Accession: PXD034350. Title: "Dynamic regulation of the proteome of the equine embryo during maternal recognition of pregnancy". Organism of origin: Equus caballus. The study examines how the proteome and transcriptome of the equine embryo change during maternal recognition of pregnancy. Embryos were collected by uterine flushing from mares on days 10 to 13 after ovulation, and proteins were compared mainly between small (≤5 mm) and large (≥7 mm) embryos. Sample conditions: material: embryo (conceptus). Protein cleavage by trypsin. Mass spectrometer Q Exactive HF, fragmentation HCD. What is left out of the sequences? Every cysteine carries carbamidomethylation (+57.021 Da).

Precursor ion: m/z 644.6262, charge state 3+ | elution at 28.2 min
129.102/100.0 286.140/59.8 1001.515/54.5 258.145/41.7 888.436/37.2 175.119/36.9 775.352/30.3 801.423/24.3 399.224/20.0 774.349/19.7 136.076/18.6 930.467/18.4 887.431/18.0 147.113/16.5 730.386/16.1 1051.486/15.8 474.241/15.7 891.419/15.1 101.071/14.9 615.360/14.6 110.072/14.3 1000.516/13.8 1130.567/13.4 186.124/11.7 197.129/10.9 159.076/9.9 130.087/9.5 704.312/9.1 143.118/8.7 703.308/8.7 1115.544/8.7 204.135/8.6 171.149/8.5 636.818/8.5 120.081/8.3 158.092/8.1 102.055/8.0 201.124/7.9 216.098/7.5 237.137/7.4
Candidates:
1) DGQDTQASQAEADQQLAR (fairly confident)
Modifications: none
Molecular formula: C75H122N26O34
Error: -2.5 ppm
Matched intensity: 18%
Bond coverage: 5 of 17
Protein: Ribosome-binding protein 1 (RRBP1, F7D6P8)
Organism: Equus caballus
Observed mass: 1930.857 Da
What each peak is:
129.102/100.0 [n/a] 286.140/59.8 [n/a] 1001.515/54.5 [n/a] 258.145/41.7 [n/a] 888.436/37.2 [n/a] 175.119/36.9 [y1] 775.352/30.3 [n/a] 801.423/24.3 [y7] 399.224/20.0 [n/a] 774.349/19.7 [n/a] 136.076/18.6 [n/a] 930.467/18.4 [y8] 887.431/18.0 [n/a] 147.113/16.5 [n/a] 730.386/16.1 [y6] 1051.486/15.8 [n/a] 474.241/15.7 [n/a] 891.419/15.1 [n/a] 101.071/14.9 [imm. Q] 615.360/14.6 [y5] 110.072/14.3 [n/a] 1000.516/13.8 [n/a] 1130.567/13.4 [n/a] 186.124/11.7 [n/a] 197.129/10.9 [n/a] 159.076/9.9 [n/a] 130.087/9.5 [n/a] 704.312/9.1 [n/a] 143.118/8.7 [n/a] 703.308/8.7 [n/a] 1115.544/8.7 [n/a] 204.135/8.6 [n/a] 171.149/8.5 [n/a] 636.818/8.5 [n/a] 120.081/8.3 [n/a] 158.092/8.1 [y1-NH3] 102.055/8.0 [imm. E] 201.124/7.9 [n/a] 216.098/7.5 [n/a] 237.137/7.4 [n/a]